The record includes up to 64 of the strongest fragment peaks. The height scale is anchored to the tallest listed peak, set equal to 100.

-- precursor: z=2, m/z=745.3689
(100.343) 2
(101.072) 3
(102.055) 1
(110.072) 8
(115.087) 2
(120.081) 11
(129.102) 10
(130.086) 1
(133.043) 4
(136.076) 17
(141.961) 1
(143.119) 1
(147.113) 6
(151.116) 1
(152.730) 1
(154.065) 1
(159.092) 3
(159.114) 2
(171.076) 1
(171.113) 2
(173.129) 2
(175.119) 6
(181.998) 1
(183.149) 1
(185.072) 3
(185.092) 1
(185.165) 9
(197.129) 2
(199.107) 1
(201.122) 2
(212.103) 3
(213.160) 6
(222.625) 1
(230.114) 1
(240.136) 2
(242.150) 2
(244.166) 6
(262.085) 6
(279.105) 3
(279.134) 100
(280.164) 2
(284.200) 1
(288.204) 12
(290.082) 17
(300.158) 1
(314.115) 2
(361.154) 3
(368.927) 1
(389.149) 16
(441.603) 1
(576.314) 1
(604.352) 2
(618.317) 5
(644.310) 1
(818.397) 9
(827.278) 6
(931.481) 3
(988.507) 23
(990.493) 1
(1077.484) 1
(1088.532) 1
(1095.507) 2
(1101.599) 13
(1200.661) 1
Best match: C[Carbamidomethyl]EVLGLAEGTGDLR
Certainty: secure, 99%
PTMs: carbamidomethylation on C1; Precursor error: -0.7 ppm; Explained intensity: 34%; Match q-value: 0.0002; Protein match: Translation initiation factor eIF2B subunit gamma (Tb11.01.3570, Q383B0); Protein's organism: Trypanosoma brucei; Residues the ladder does not order: C1-E2, A7-E8, G9-D12
Assignments: {"E immonium": 102.06, "a1": 133.04, "y1": 175.12, "int(GLA)": 242.15, "a2": 262.09, "int(LGL)": 284.20, "y2": 288.20, "b2": 290.08, "a3": 361.15, "b3": 389.15, "y6": 618.32, "y8": 818.40, "y9": 931.48, "y10": 988.51, "y11": 1101.60, "y12": 1200.66}

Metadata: The sample was sourced from Trypanosoma brucei. Digestion enzyme: trypsin. Run on Q Exactive. Fragment m/z values are singly charged equivalents where a charge could be assigned, and as recorded otherwise.